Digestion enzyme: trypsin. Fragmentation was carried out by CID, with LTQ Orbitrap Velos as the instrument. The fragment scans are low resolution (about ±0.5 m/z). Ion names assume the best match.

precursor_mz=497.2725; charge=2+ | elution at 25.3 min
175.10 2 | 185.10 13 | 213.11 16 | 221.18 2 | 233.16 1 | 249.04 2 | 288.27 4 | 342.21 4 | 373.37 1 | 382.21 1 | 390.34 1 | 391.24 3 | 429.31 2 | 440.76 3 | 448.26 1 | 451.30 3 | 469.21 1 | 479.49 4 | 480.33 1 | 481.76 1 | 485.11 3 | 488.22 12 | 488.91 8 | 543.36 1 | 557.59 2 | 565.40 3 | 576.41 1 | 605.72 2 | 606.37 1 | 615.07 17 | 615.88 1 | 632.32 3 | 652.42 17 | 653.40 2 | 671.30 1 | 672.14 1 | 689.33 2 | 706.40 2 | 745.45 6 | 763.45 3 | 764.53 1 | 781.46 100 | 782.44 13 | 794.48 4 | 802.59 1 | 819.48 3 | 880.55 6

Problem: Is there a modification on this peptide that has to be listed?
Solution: Nope.

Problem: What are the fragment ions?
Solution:
m/z 175.10: y(1) +R
m/z 288.27: y(2) +I
m/z 451.30: y(3) +Y
m/z 565.40: y(4) +N
m/z 652.42: y(5) +S
m/z 781.46: y(6) +E
m/z 391.24: y(6)++
m/z 880.55: y(7) +V
m/z 440.76: y(7)++
m/z 213.11: b(2) +IV
m/z 342.21: b(3) +E
m/z 819.48: b(7)
m/z 763.45: y(6)-H2O
m/z 185.10: a(2)
m/z 488.22: parent-H2O++
m/z 653.40: y(5) isotope
m/z 764.53: y(6)-H2O isotope
m/z 782.44: y(6) isotope

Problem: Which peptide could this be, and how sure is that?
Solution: IVESNYIR
Posterior probability: 99%